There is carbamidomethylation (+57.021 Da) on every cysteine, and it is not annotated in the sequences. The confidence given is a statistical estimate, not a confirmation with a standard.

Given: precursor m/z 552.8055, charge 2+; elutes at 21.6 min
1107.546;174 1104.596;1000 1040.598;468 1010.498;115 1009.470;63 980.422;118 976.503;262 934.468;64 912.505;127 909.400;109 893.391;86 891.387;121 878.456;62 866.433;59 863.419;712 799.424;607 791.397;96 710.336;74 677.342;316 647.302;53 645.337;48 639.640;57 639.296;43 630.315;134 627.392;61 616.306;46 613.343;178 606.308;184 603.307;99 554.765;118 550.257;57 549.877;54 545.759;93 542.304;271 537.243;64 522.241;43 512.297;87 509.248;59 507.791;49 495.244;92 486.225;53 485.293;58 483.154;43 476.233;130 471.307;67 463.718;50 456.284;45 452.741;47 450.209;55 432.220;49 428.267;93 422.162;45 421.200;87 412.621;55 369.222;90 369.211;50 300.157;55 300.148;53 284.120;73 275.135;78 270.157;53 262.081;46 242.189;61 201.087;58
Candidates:
  KIWAGVQM(+15.99)R | 99%
Monoisotopic mass: 1103.5910 Da
Mass error: +4.9 ppm
Intensity explained: 50%
Cleavages seen: 5 of 8
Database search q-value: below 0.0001
Protein: NADH-quinone oxidoreductase subunit H (nuoH, Q9A6Y1)
Precursor neutral mass: 1103.596 Da
Residues the ladder does not order: G5-V6, Q7-R9
Ions assigned: 1104.596 = precursor, 863.419 = y7, 799.424 = y7-CH4SO, 677.342 = y6, 542.304 = y5-CH4SO, 976.503 = y8, 606.308 = y5, 613.343 = y6-CH4SO, 912.505 = y8-CH4SO, 428.267 = b3, 242.189 = b2, 450.209 = y3, 270.157 = b5-NH3(2+), 432.220 = y7(2+)

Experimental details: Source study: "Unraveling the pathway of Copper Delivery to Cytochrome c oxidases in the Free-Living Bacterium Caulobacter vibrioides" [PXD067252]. The sample derives from Caulobacter vibrioides NA1000. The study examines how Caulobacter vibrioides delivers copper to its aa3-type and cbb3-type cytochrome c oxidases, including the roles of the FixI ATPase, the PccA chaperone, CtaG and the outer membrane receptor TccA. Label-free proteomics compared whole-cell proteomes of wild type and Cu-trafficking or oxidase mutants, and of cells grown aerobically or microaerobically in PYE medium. Sample details: strain: NA1000; material: whole cells. Digestion protease: trypsin. Note that the instrument was timsTOF Pro.